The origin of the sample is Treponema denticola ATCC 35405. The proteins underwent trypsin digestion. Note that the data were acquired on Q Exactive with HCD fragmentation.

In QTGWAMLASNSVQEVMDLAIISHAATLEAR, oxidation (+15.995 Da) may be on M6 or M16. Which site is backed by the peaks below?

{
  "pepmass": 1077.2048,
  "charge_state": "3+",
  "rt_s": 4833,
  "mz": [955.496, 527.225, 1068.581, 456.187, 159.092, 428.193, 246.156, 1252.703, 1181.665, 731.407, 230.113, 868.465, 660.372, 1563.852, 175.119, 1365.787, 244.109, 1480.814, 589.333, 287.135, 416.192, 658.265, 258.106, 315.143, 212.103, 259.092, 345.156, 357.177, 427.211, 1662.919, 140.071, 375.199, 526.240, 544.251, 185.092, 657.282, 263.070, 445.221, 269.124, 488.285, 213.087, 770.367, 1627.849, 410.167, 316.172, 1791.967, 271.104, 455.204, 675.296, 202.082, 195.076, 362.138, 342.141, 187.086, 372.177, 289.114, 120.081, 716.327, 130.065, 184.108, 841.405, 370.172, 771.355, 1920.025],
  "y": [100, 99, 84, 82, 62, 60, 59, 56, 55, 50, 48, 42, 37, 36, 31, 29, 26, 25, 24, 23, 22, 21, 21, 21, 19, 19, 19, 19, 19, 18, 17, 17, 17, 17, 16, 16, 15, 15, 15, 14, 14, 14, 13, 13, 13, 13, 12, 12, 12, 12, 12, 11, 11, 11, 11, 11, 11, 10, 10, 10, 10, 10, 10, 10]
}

The modification is on M16: QTGWAMLASNSVQEVM[Oxidation]DLAIISHAATLEAR. On the basis of b(6) at 675.296 and y(15) at 1627.849, the site that fits is M16, not M6.

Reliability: almost certain
Fragment annotation:
- imm(W), 159.092
- y(1), 175.119
- internal SN, 202.082
- b(2)-H2O, 212.103
- b(2)-NH3, 213.087
- b(2), 230.113
- internal GW, 244.109
- y(2), 246.156
- internal M[Oxidation]D, 263.070
- b(3)-H2O, 269.124
- internal SNS-H2O, 271.104
- b(3), 287.135
- internal SNS, 289.114
- internal GWA, 315.143
- internal AML, 316.172
- internal TGW, 345.156
- internal VQE, 357.177
- internal VM[Oxidation]D, 362.138
- y(3), 375.199
- internal TGWA, 416.192
- b(4)-H2O, 455.204
- b(4)-NH3, 456.187
- y(4), 488.285
- b(5)-H2O, 526.240
- b(5)-NH3, 527.225
- b(5), 544.251
- y(5), 589.333
- b(6)-H2O, 657.282
- b(6)-NH3, 658.265
- y(6), 660.372
- b(6), 675.296
- y(7), 731.407
- b(7)-H2O, 770.367
- b(7)-NH3, 771.355
- b(8)-H2O, 841.405
- y(8), 868.465
- y(9), 955.496
- y(10), 1068.581
- y(11), 1181.665
- y(12), 1252.703
- y(13), 1365.787
- y(14), 1480.814
- y(15)-CH4SO, 1563.852
- y(15), 1627.849
- y(16)-CH4SO, 1662.919
- y(17)-CH4SO, 1791.967
- y(18)-CH4SO, 1920.025